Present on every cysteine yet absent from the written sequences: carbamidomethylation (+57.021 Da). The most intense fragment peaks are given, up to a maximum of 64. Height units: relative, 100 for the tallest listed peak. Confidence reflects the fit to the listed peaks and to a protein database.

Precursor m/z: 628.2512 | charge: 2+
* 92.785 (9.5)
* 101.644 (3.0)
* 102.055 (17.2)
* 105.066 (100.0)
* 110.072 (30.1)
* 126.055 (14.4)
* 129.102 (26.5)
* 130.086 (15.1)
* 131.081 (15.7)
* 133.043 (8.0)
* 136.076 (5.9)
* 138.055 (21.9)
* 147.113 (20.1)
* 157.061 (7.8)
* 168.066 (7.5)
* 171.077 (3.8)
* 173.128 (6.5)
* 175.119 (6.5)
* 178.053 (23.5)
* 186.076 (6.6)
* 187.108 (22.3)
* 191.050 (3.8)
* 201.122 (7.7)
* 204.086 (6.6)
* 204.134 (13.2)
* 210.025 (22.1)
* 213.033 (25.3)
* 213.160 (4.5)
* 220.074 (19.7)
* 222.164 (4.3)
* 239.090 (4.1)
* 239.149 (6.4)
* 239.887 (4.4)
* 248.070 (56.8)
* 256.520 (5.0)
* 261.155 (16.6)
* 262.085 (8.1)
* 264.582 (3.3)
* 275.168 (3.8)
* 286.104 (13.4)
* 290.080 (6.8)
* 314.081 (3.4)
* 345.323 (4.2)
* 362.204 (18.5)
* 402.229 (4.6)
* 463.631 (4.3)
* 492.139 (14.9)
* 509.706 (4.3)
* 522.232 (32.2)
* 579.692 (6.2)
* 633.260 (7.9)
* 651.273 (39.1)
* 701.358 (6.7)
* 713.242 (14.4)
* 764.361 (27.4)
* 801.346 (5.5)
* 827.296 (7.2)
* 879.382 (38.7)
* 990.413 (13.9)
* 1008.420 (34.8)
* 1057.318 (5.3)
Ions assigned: imm E at 102.055, y1-H2O at 129.102, y1-NH3 at 130.086, imm C(cam) at 133.043, y1 at 147.113, y2-NH3 at 187.108, y2 at 204.134, a2 at 220.074, b2 at 248.070, y3 at 261.155, CT internal at 262.085, CE internal at 290.080, y4 at 362.204, b4 at 492.139, y5 at 522.232, y6-H2O at 633.260, y6 at 651.273, y7 at 764.361, y8 at 879.382, y9-H2O at 990.413, y9 at 1008.420
Possible identities: {"SCEDIQ(+0.98)CTGGK": 0.99}
Modified residues: deamidation on Q6; Molecular formula: C47H78N14O22S2; Matched intensity: 51%; Cleavages seen: 9 of 10; Protein's organism: Homo sapiens; Measured neutral mass: 1254.488 Da; Residues whose order the peaks leave open: S1-C2

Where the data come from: Sample organism: Homo sapiens. The digesting enzyme was trypsin. The fragments were produced by HCD.